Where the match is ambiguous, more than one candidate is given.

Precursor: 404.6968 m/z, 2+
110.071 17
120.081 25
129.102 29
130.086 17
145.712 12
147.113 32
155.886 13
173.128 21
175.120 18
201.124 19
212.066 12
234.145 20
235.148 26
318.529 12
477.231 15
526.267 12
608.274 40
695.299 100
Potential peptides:
1. ISMENSK (0.98)
Molecular formula: C32H57N9O13S; Theoretical neutral mass: 807.3797 Da; Precursor error: -0.7 ppm; Matched intensity: 66%; Cleavages seen: 5 of 6
Fragment assignments:
147.113: y1
234.145: y2
477.231: y4
608.274: y5
695.299: y6
201.124: b2
129.102: y1-H2O
130.086: y1-NH3
173.128: a2

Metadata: The study's record names Homo sapiens and Mus musculus. Experimental condition: strain: C57BL/6; material: cerebellum; genotype: wild type; extract: whole tissue lysate (8 M urea); method: Orbitrap Exploris 480. Digest: trypsin. Ions fragmented via HCD.